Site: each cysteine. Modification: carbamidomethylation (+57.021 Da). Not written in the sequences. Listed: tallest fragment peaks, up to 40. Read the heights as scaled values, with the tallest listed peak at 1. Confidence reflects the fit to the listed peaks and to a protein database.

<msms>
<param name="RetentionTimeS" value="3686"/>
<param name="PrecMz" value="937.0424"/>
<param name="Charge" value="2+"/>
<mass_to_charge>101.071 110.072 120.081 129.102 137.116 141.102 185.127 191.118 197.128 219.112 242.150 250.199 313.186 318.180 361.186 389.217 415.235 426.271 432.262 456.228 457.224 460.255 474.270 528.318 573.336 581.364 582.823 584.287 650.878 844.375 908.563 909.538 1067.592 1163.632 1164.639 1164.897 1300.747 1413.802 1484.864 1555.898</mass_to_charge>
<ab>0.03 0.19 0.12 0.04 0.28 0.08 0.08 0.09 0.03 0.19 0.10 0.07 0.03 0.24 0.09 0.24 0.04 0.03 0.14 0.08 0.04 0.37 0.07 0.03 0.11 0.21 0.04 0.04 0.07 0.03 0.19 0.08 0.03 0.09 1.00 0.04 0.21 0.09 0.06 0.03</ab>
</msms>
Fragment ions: 185.13 (y1) | 581.36 (y5) | 1067.59 (y9) | 1164.64 (y10) | 582.82 (y10^2+) | 1300.75 (y11) | 650.88 (y11^2+) | 1484.86 (y13) | 1555.90 (y14) | 219.11 (b2) | 318.18 (b3) | 389.22 (b4) | 460.26 (b5) | 573.34 (b6) | 191.12 (a2) | 432.26 (a5) | 197.13 (VP internal) | 242.15 (VAA internal) | 250.20 (LK[+8.0142] internal) | 584.29 (PCQVV internal) | 101.07 (imm Q) | 120.08 (imm F)
Top candidate: AFVAALK[+8.0142]PCQVVPIVSR[+10.0083]
How sure: 0.99
Other contenders: none
Mods: a heavy SILAC label on K7 and a heavy SILAC label on R17
Chemical formula: C73[13C]12H143N17[15N]6O21S
Calculated mass: 1872.0774 Da
Bond coverage: 9 of 16
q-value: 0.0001
Protein's organism: Homo sapiens

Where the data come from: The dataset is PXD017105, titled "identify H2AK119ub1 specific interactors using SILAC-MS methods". The biological material was derived from Homo sapiens. SILAC-labelled 293T nuclear extract; pull-down with biotinylated H2A or H2AK119ub1 mononucleosomes on streptavidin beads; light and heavy eluates combined, in-gel digested; nano-LC-MS/MS on Easy nLC 1000 with Q Exactive. Experimental condition: strain: HEK293T; material: nuclear extract pull-down; extract: mononucleosome pull-down, in-gel digest; bait: H2AK119ub1 mononucleosome and unmodified H2A mononucleosome mixed. The digesting enzyme was trypsin. How were the spectra acquired? On Q Exactive, using HCD.